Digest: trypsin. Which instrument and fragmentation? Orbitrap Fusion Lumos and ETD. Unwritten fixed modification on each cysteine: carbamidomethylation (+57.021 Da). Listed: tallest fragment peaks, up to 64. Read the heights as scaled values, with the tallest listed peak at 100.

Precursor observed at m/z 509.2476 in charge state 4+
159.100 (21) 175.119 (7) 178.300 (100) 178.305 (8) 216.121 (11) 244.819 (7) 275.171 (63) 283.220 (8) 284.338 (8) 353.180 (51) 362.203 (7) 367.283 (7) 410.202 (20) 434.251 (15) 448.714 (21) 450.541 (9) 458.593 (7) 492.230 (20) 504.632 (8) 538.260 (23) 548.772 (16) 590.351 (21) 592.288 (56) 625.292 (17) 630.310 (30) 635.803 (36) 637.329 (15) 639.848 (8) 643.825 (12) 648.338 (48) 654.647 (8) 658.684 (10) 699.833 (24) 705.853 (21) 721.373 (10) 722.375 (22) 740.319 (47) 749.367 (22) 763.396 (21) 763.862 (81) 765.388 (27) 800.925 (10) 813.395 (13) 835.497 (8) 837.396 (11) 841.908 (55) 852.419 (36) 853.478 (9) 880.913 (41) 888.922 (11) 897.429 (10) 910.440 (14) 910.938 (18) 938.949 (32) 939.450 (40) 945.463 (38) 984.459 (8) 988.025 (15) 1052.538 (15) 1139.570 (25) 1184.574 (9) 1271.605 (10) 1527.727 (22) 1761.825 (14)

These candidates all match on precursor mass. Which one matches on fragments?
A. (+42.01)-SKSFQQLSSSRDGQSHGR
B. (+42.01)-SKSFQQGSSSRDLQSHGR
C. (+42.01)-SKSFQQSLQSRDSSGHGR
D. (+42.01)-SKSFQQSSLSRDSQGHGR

Best fit: D
Matches among the c and z ions: 24 for A, 16 for B, 20 for C and 32 for D.

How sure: very high, 99%
What each peak is: {"763.862": "z14 2+", "275.171": "c2", "592.288": "z11 2+", "841.908": "c15 2+", "353.180": "z3", "648.338": "c11 2+", "740.319": "z7", "880.913": "z16 2+", "939.450": "c8", "635.803": "z12 2+", "852.419": "c7", "938.949": "c17 2+", "630.310": "z17 3+", "765.388": "c6", "1139.570": "c10", "699.833": "z13 2+", "538.260": "z5", "749.367": "c13 2+", "1527.727": "z14+H", "159.100": "z1", "448.714": "z8 2+", "705.853": "c12 2+", "492.230": "z9 2+", "410.202": "z4", "910.938": "c16 2+ iso1", "625.292": "z6", "548.772": "z10 2+", "1052.538": "c9", "637.329": "c5", "910.440": "c16 2+", "1761.825": "z16+H", "813.395": "c14 2+", "216.121": "z2", "837.396": "z15 2+", "897.429": "z8+H", "1271.605": "z12+H", "1184.574": "z11+H", "984.459": "z9+H", "362.203": "c3", "175.119": "y1"}